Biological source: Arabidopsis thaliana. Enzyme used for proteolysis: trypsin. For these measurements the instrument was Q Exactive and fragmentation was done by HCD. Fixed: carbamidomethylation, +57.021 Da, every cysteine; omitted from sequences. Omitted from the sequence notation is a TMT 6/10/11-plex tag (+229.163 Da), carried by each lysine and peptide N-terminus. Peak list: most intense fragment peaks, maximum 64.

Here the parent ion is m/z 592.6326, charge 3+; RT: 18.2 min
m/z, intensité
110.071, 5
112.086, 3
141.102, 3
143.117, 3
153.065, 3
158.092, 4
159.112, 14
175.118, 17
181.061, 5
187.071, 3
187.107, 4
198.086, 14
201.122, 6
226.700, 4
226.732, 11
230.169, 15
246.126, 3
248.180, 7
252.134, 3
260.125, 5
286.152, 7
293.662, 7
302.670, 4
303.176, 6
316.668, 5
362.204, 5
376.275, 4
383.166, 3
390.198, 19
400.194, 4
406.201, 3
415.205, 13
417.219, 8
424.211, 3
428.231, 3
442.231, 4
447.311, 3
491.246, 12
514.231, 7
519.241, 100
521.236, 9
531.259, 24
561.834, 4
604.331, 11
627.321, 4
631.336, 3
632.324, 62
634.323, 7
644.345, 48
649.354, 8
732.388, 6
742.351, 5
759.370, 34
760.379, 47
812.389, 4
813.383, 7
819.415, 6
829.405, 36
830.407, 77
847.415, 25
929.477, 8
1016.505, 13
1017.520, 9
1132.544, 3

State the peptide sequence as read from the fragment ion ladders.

The precursor's neutral mass is 1774.876 Da, given m/z 592.6326 and charge 3+.

Start at 19.018 (water plus a proton) and follow the y series from the C-terminus:
y1 175.118: +156.100 = R
y2 303.176: +128.058 = Q
y3 417.219: +114.043 = N
y4 531.259: +114.040 = N
y5 644.345: +113.086 = L/I
y6 759.370: +115.025 = D
y7 830.407: +71.037 = A
y8 929.477: +99.070 = V
y9 1016.505: +87.028 = S
Gap between the last y ion and the whole peptide (MH+): 759.38 = a stretch of undetermined residues

Series: b; read from: N-terminus; start: a proton (1.007):
b1 390.198: +389.191 = C(+57.02) with the terminal +229.16
b2 519.241: +129.043 = E
b3 632.324: +113.083 = L/I
b4 760.379: +128.055 = Q
b5 847.415: +87.036 = S
b7 1017.520: +170.105 = a mass that would fit A + V, or G + L/I
b8 1132.544: +115.024 = D

The matched sequence, CELQSVADLNNQR, has a theoretical mass of 1774.883 Da. Telling L from I takes more than these masses.

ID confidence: secure, 99%
What each peak is: y1 (175.118); y2 (303.176); y3 (417.219); y4 (531.259); y5 (644.345); y6 (759.370); y7 (830.407); y8 (929.477); y9 (1016.505); b1 (390.198); b2 (519.241); b3 (632.324); b4 (760.379); b5 (847.415); b7 (1017.520); b8 (1132.544); y1-NH3 (158.092); y2-NH3 (286.152); y3-NH3 (400.194); y4-NH3 (514.231); y5-NH3 (627.321); y7-NH3 (813.383); b5-H2O (829.405); a1 (362.204); a2 (491.246); a3 (604.331); a4 (732.388); a5 (819.415); internal SV-CO (159.112); internal AD (187.071); internal SV (187.107); immonium R-NH3 (112.086); tag ion (230.169)